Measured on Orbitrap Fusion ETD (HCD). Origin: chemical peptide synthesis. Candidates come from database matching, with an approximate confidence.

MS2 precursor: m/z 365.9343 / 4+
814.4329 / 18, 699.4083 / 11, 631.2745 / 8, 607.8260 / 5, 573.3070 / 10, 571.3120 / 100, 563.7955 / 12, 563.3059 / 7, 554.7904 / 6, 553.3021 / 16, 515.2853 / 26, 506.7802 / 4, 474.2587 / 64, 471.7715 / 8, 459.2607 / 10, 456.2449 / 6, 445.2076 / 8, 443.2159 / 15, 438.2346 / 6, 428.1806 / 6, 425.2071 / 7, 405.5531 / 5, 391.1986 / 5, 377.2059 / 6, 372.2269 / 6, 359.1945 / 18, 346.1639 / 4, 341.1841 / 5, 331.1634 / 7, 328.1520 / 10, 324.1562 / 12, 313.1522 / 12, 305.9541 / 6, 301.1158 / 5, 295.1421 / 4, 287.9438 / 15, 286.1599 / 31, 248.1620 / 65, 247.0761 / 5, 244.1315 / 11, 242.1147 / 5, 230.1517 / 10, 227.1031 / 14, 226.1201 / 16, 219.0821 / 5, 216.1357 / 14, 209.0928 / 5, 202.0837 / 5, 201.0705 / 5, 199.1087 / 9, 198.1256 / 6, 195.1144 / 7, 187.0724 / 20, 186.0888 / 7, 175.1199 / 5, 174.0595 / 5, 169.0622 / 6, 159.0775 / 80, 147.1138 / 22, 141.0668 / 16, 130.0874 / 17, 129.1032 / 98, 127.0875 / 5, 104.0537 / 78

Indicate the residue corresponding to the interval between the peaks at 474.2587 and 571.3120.
A residue mass of 97.0528, that of proline (P), matches the observed gap of 97.0533.

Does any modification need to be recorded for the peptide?
No, none.

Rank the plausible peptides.
MDANSKDKPPETK, near certain, 99%

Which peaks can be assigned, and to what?
imm. M = 104.0537, y1-H2O = 129.1032, y1-NH3 = 130.0874, y1 = 147.1138, int DA-CO = 159.0775, int AN = 186.0888, int DA = 187.0724, int PP = 195.1144, int SK-H2O = 198.1256, int PE-CO = 199.1087, int NS = 202.0837, int PE-H2O = 209.0928, int SK = 216.1357, a2 = 219.0821, int PE = 227.1031, y2-H2O = 230.1517, int KD = 244.1315, b2 = 247.0761, y2 = 248.1620, y5 2+ = 286.1599, int DAN = 301.1158, int SKD-H2O = 313.1522, int PPE = 324.1562, int PET = 328.1520, int SKD = 331.1634, int DKP = 341.1841, y3-H2O = 359.1945, int KDK = 372.2269, y3 = 377.2059, y11 3+ = 405.5531, int PPET = 425.2071, int DKPP = 438.2346, int NSKD = 445.2076, y4-H2O = 456.2449, int SKDK = 459.2607, y8 2+ = 471.7715, y4 = 474.2587, y9 2+ = 515.2853, y5-H2O = 553.3021, y10-H2O 2+ = 563.3059, y10-NH3 2+ = 563.7955, y5 = 571.3120, y11 2+ = 607.8260, y6 = 699.4083, y7 = 814.4329

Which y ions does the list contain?
y1, y2, y3, y4, y5, y6, y7, y8, y9 and y11.

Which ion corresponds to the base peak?
You are looking at y5 at m/z 571.3120, which corresponds to the last 5 residues (PPETK), charge 1+.